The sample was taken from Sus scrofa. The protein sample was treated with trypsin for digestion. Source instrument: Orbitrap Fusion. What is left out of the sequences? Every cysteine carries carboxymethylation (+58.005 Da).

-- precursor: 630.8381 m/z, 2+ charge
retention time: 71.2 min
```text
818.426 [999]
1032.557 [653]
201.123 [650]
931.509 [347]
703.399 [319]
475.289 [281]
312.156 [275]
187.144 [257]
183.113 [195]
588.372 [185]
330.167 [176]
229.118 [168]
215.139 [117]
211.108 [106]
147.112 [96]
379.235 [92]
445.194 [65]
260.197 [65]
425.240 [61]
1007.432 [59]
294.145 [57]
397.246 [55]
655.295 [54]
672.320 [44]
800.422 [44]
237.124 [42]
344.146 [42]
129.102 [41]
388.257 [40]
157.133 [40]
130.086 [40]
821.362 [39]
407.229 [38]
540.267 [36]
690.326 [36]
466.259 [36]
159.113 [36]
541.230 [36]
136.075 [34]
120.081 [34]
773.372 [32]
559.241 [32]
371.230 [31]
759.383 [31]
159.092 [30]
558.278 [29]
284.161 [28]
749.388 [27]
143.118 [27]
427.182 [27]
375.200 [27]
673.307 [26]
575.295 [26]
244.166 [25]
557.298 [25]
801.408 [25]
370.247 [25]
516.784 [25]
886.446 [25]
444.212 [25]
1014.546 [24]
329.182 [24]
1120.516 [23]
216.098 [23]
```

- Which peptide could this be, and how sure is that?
  EVTLDDISQIK
Probability: 99%

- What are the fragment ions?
  147.112 is y1, 260.197 is y2, 388.257 is y3, 475.289 is y4, 588.372 is y5, 703.399 is y6, 818.426 is y7, 931.509 is y8, 466.259 is y8(2+), 1032.557 is y9, 516.784 is y9(2+), 229.118 is b2, 330.167 is b3, 558.278 is b5, 673.307 is b6, 129.102 is y1-18, 130.086 is y1-17, 370.247 is y3-18, 371.230 is y3-17, 800.422 is y7-18, 1014.546 is y9-18, 211.108 is b2-18, 312.156 is b3-18, 425.240 is b4-18, 540.267 is b5-18, 655.295 is b6-18, 201.123 is a2, 187.144 is int. TL-28, 215.139 is int. TL, 216.098 is int. SQ, 329.182 is int. ISQ, 344.146 is int. LDD, 444.212 is int. DISQ, 445.194 is int. TLDD

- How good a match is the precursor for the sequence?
  From the calculated m/z, 630.8377, an error of +0.6 ppm follows.

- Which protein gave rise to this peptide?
  Titin (A0A480SN35), residues 6409 to 6419; the same sequence is also encoded elsewhere (other genes: 18).